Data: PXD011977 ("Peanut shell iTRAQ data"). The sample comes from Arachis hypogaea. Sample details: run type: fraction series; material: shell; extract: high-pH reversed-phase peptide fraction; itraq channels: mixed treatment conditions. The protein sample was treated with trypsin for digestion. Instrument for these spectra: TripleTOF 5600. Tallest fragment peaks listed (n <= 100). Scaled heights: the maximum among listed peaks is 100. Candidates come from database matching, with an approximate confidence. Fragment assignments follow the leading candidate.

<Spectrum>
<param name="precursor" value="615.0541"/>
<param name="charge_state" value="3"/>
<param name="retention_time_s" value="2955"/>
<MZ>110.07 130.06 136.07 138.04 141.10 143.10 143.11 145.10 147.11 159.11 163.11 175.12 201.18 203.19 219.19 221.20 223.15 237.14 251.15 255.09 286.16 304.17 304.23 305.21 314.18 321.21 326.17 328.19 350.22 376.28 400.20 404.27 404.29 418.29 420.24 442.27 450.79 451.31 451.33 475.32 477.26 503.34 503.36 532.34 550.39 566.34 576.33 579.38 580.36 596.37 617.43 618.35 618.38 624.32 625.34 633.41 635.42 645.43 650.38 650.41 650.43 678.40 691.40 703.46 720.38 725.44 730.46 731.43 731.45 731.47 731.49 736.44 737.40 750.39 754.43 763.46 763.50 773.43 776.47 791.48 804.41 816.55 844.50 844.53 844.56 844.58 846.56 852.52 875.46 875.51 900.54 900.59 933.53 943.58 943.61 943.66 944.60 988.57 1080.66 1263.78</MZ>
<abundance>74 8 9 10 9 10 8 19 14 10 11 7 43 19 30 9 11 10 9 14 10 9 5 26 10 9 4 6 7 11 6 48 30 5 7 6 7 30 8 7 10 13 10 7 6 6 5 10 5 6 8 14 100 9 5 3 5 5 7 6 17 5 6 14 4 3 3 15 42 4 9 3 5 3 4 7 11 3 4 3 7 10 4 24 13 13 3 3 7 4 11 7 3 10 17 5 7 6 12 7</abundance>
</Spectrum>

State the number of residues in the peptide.
11 residues in total.

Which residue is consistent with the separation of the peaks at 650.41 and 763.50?
The observed gap, 113.09, agrees with the residue mass of leucine or isoleucine (L/I), 113.08.

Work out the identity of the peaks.
y2 +K[iTRAQ8plex]Q 579.38, y3 +A 650.41, y4 +I 763.50, y5 +H 900.54, y5(2+) 450.79, b1 +[iTRAQ8plex]-V 404.29, b3 +VD 618.38, b4 +L 731.47, b5 +I 844.56, b6 +V 943.61, b7 +H 1080.66, y5-NH3(2+) 442.27, a1 376.28, a4 703.46, a5 816.55, internal VDL 328.19, internal IVH 350.22, internal IAK[iTRAQ8plex] 617.43, imm(H) 110.07

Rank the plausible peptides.
1) [iTRAQ8plex]-VVDLIVHIAK[iTRAQ8plex]Q 0.99

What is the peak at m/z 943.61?
The ion b6 accounts for m/z 943.61: the first 6 residues (VVDLIV), charge 1+.

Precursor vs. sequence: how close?
The calculated value is m/z 615.0590, and the resulting error is -8.0 ppm.

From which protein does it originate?
Glyceraldehyde-3-phosphate dehydrogenase (Ahy_A03g014022, A0A445DWQ9), residues 326 to 336 (shared; other genes: 1).